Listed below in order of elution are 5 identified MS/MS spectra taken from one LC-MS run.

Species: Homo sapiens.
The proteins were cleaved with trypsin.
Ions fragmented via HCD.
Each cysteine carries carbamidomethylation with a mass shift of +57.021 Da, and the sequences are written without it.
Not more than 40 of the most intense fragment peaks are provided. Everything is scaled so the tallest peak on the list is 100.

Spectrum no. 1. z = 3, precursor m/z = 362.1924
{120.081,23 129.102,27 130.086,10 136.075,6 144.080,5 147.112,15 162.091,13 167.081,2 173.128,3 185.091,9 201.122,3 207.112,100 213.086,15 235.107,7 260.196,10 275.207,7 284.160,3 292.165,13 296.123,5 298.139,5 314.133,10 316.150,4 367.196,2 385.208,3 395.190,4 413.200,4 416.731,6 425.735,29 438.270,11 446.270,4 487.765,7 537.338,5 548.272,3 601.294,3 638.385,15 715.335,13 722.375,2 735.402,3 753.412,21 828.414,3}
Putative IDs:
  SFPDTVYKK (high, 99%)
Assigned peaks:
{120.081,23 [immonium F] 129.102,27 [y1-18] 130.086,10 [y1-17] 136.075,6 [immonium Y] 144.080,5 [unassigned] 147.112,15 [y1] 162.091,13 [unassigned] 167.081,2 [unassigned] 173.128,3 [int TV-28] 185.091,9 [int PD-28] 201.122,3 [int TV] 207.112,100 [a2] 213.086,15 [int PD] 235.107,7 [b2] 260.196,10 [unassigned] 275.207,7 [y2] 284.160,3 [y7^3] 292.165,13 [int YK] 296.123,5 [int PDT-18] 298.139,5 [int DTV-18] 314.133,10 [int PDT] 316.150,4 [int DTV] 367.196,2 [unassigned] 385.208,3 [unassigned] 395.190,4 [unassigned] 413.200,4 [int PDTV] 416.731,6 [y7-18^2] 425.735,29 [y7^2] 438.270,11 [y3] 446.270,4 [unassigned] 487.765,7 [unassigned] 537.338,5 [y4] 548.272,3 [unassigned] 601.294,3 [unassigned] 638.385,15 [y5] 715.335,13 [unassigned] 722.375,2 [unassigned] 735.402,3 [y6-18] 753.412,21 [y6] 828.414,3 [unassigned]}

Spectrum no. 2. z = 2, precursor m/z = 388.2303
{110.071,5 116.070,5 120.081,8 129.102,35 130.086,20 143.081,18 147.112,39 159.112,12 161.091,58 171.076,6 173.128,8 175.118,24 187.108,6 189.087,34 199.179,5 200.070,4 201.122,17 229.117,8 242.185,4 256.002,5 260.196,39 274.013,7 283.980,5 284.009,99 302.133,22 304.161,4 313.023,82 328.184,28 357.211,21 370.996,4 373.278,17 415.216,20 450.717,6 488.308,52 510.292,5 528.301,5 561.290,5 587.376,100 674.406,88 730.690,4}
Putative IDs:
  TSVDIIK (fairly high, 90%)
  TSVDILK (very low, 10%)
The sequence fits with Ile and with Leu.
Assigned peaks for the first candidate:
{110.071,5 [unassigned] 116.070,5 [unassigned] 120.081,8 [unassigned] 129.102,35 [y1-18] 130.086,20 [y1-17] 143.081,18 [unassigned] 147.112,39 [y1] 159.112,12 [int SV-28] 161.091,58 [a2] 171.076,6 [b2-18] 173.128,8 [unassigned] 175.118,24 [unassigned] 187.108,6 [int SV] 189.087,34 [b2] 199.179,5 [unassigned] 200.070,4 [unassigned] 201.122,17 [int DI-28] 229.117,8 [int DI] 242.185,4 [y2-18] 256.002,5 [unassigned] 260.196,39 [y2] 274.013,7 [unassigned] 283.980,5 [unassigned] 284.009,99 [unassigned] 302.133,22 [int SVD] 304.161,4 [unassigned] 313.023,82 [unassigned] 328.184,28 [int VDI] 357.211,21 [unassigned] 370.996,4 [unassigned] 373.278,17 [y3] 415.216,20 [int SVDI] 450.717,6 [unassigned] 488.308,52 [y4] 510.292,5 [unassigned] 528.301,5 [unassigned] 561.290,5 [unassigned] 587.376,100 [y5] 674.406,88 [y6] 730.690,4 [unassigned]}

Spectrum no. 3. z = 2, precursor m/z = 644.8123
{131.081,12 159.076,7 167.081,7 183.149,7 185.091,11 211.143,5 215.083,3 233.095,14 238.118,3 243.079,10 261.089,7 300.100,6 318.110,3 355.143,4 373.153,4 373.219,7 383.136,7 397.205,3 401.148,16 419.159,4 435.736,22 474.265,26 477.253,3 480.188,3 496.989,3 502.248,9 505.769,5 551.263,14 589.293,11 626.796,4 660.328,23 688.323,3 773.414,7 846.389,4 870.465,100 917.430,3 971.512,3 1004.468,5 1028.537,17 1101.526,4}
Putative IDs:
  EMGTPLADTPTR (high, 99%)
Assigned peaks:
{131.081,12 [int GT-28] 159.076,7 [int GT] 167.081,7 [unassigned] 183.149,7 [int PL-28] 185.091,11 [unassigned] 211.143,5 [int PL] 215.083,3 [unassigned] 233.095,14 [a2] 238.118,3 [unassigned] 243.079,10 [b2-18] 261.089,7 [b2] 300.100,6 [b3-18] 318.110,3 [b3] 355.143,4 [unassigned] 373.153,4 [unassigned] 373.219,7 [y3] 383.136,7 [unassigned] 397.205,3 [int PLAD] 401.148,16 [b4-18] 419.159,4 [b4] 435.736,22 [y8^2] 474.265,26 [y4] 477.253,3 [y9-18^2] 480.188,3 [unassigned] 496.989,3 [unassigned] 502.248,9 [unassigned] 505.769,5 [y10-18^2] 551.263,14 [unassigned] 589.293,11 [y5] 626.796,4 [unassigned] 660.328,23 [y6] 688.323,3 [unassigned] 773.414,7 [y7] 846.389,4 [unassigned] 870.465,100 [y8] 917.430,3 [unassigned] 971.512,3 [y9] 1004.468,5 [unassigned] 1028.537,17 [y10] 1101.526,4 [unassigned]}

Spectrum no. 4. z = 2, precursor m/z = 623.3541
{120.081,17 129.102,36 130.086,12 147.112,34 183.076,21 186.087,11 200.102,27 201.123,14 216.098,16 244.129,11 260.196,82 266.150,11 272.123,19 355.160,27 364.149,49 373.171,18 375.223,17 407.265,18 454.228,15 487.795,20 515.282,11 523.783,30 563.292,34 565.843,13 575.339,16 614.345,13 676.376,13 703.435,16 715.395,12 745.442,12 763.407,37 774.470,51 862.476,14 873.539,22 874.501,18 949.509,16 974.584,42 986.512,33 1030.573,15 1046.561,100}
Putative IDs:
  DGVTVAKSIDLK (high, 99%)
Assigned peaks:
{120.081,17 [unassigned] 129.102,36 [y1-18] 130.086,12 [y1-17] 147.112,34 [y1] 183.076,21 [unassigned] 186.087,11 [unassigned] 200.102,27 [unassigned] 201.123,14 [int VT] 216.098,16 [unassigned] 244.129,11 [a3] 260.196,82 [y2] 266.150,11 [unassigned] 272.123,19 [b3] 355.160,27 [b4-18] 364.149,49 [unassigned] 373.171,18 [b4] 375.223,17 [y3] 407.265,18 [unassigned] 454.228,15 [b5-18] 487.795,20 [y9^2] 515.282,11 [unassigned] 523.783,30 [unassigned] 563.292,34 [unassigned] 565.843,13 [y11^2] 575.339,16 [y5] 614.345,13 [precursor-18^2] 676.376,13 [unassigned] 703.435,16 [y6] 715.395,12 [unassigned] 745.442,12 [unassigned] 763.407,37 [unassigned] 774.470,51 [y7] 862.476,14 [unassigned] 873.539,22 [y8] 874.501,18 [unassigned] 949.509,16 [unassigned] 974.584,42 [y9] 986.512,33 [b10] 1030.573,15 [unassigned] 1046.561,100 [unassigned]}

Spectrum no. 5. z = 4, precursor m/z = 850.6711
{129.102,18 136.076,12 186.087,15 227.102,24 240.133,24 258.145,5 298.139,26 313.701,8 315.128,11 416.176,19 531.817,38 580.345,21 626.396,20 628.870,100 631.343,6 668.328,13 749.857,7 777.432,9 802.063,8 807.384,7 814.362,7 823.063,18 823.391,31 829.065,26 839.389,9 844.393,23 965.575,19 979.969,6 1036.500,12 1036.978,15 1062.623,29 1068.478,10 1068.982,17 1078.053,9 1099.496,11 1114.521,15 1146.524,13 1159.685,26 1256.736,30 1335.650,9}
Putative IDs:
  NAETPEATTQQETDTDLPEAPPPPLEPAVIAR picked at isotope +1 (fairly high, 90%)
Assigned peaks:
{129.102,18 [unassigned] 136.076,12 [unassigned] 186.087,15 [b2] 227.102,24 [int PE] 240.133,24 [unassigned] 258.145,5 [unassigned] 298.139,26 [int PEA] 313.701,8 [y6^2] 315.128,11 [b3] 416.176,19 [b4] 531.817,38 [y10^2] 580.345,21 [y11^2] 626.396,20 [y6] 628.870,100 [y12^2] 631.343,6 [int PPPPLE] 668.328,13 [unassigned] 749.857,7 [unassigned] 777.432,9 [y15^2] 802.063,8 [unassigned] 807.384,7 [unassigned] 814.362,7 [b8] 823.063,18 [unassigned] 823.391,31 [unassigned] 829.065,26 [unassigned] 839.389,9 [unassigned] 844.393,23 [unassigned] 965.575,19 [y9] 979.969,6 [unassigned] 1036.500,12 [unassigned] 1036.978,15 [unassigned] 1062.623,29 [y10] 1068.478,10 [unassigned] 1068.982,17 [unassigned] 1078.053,9 [unassigned] 1099.496,11 [unassigned] 1114.521,15 [unassigned] 1146.524,13 [unassigned] 1159.685,26 [y11] 1256.736,30 [y12] 1335.650,9 [unassigned]}